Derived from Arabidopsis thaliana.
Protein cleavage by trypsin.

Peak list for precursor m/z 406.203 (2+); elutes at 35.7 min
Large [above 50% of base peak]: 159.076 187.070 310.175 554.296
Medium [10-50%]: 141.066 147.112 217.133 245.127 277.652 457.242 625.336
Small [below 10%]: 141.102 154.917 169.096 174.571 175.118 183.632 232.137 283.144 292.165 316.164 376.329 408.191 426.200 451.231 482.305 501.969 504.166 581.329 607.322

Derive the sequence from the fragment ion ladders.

The 2+ precursor ion, m/z 406.203, has neutral mass 810.391 Da.

We read the y series from the C-terminus, starting from water plus a proton (19.018):
y1 147.112: +128.094 = K
y2 310.175: +163.063 = Y
y3 457.242: +147.067 = F
y4 554.296: +97.054 = P
y5 625.336: +71.040 = A
Taking the last y ion from MH+ leaves 186.06 = perhaps W, or A + D, or E + G (order unknown)

What the steps support is (186.06 Da)APFYK; they leave the rest open.

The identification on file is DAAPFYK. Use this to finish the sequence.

Gap 186.06 -> DA (186.064)
The whole peptide comes to 810.391 Da, against 810.391 measured.

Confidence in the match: high
Fragment assignments: 147.112 y1+, 310.175 y2+, 457.242 y3+, 554.296 y4+, 277.652 y4++, 625.336 y5+, 187.070 b2+, 292.165 y2-H2O+, 159.076 a2+, 141.102 int AP-CO, 169.096 int AP, 217.133 int PF-CO, 245.127 int PF, 316.164 int APF, 408.191 int PFY